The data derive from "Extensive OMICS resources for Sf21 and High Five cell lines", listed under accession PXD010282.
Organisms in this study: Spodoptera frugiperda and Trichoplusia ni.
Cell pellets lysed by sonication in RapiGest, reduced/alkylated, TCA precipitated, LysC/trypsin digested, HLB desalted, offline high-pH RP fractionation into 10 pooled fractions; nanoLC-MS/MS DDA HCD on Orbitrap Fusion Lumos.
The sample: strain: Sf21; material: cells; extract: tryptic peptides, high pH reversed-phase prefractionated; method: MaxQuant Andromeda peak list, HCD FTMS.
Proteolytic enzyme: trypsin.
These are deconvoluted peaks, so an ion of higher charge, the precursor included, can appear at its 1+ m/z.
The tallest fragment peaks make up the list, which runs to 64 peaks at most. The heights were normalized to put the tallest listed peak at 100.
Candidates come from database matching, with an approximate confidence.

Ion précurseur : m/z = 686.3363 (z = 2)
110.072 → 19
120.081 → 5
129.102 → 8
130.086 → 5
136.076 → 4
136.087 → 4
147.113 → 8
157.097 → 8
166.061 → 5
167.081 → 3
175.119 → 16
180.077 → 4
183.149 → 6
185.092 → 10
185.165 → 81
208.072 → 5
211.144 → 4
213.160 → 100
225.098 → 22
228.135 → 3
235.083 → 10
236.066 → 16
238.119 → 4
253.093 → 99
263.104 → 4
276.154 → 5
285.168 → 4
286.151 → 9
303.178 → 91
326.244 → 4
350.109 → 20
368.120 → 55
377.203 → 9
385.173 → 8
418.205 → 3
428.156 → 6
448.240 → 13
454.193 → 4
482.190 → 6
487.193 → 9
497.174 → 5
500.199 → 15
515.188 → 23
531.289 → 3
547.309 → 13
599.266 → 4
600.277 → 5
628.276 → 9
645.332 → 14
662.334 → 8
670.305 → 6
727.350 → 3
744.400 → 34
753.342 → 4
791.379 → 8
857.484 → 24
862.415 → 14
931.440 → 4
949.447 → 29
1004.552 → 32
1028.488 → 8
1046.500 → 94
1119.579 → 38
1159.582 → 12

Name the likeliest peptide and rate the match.
1. DHDFIVNLDQR, 99%

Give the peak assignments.
175.12  y1 +R
303.18  y2 +Q
418.21  y3 +D
531.29  y4 +L
645.33  y5 +N
744.40  y6 +V
857.48  y7 +I
1004.55  y8 +F
1119.58  y9 +D
253.09  b2 +DH
368.12  b3 +D
515.19  b4 +F
628.28  b5 +I
285.17  y2-H2O
286.15  y2-NH3
235.08  b2-H2O
350.11  b3-H2O
497.17  b4-H2O
225.10  a2
487.19  a4
600.28  a5
185.17  int. IV-CO
213.16  int. IV
228.14  int. NL
263.10  int. DF
110.07  imm(H)
120.08  imm(F)

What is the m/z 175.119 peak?
Assignment for m/z 175.119: y1, i.e. the last residue (R), charge 1+.

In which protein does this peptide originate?
V-type proton ATPase subunit H isoform X1 (LOC118271665, A0A9R0D7N0, Spodoptera frugiperda), residues 58 to 68 (other genes whose proteins hold it: 2).